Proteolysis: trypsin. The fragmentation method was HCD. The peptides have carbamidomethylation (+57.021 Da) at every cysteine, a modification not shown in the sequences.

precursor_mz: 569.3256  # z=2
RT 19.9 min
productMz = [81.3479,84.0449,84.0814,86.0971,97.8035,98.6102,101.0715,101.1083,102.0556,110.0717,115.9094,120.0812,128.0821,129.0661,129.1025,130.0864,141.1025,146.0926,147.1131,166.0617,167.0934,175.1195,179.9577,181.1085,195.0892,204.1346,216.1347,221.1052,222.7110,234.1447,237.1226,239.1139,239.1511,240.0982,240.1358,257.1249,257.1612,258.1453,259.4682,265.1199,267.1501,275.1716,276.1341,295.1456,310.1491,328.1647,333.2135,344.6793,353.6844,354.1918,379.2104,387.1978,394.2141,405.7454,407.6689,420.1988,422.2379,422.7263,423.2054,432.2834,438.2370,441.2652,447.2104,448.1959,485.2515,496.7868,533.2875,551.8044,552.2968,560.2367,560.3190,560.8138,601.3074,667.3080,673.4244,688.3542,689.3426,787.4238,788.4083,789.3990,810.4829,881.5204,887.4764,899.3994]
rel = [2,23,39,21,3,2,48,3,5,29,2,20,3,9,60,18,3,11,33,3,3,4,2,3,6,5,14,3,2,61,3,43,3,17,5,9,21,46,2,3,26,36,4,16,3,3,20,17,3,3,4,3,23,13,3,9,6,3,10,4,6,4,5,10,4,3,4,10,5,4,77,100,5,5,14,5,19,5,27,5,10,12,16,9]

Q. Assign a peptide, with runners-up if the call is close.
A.
* QQAHIQVVSK (confident, 99%)

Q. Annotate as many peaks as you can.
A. 147.1131 -> y1 | 234.1447 -> y2 | 333.2135 -> y3 | 432.2834 -> y4 | 673.4244 -> y6 | 810.4829 -> y7 | 405.7454 -> y7 2+ | 881.5204 -> y8 | 441.2652 -> y8 2+ | 257.1249 -> b2 | 328.1647 -> b3 | 353.6844 -> b6 2+ | 129.1025 -> y1-H2O | 130.0864 -> y1-NH3 | 216.1347 -> y2-H2O | 239.1139 -> b2-H2O | 240.0982 -> b2-NH3 | 310.1491 -> b3-H2O | 447.2104 -> b4-H2O | 448.1959 -> b4-NH3 | 688.3542 -> b6-H2O | 689.3426 -> b6-NH3 | 344.6793 -> b6-H2O 2+ | 787.4238 -> b7-H2O | 788.4083 -> b7-NH3 | 394.2141 -> b7-H2O 2+ | 887.4764 -> b8-NH3 | 101.0715 -> a1 | 560.3190 -> precursor-H2O 2+ | 560.8138 -> precursor-NH3 2+ | 379.2104 -> int(HIQ) | 84.0449 -> immonium Q-NH3 | 84.0814 -> immonium K-NH3 | 86.0971 -> immonium L/I | 101.1083 -> immonium K | 110.0717 -> immonium H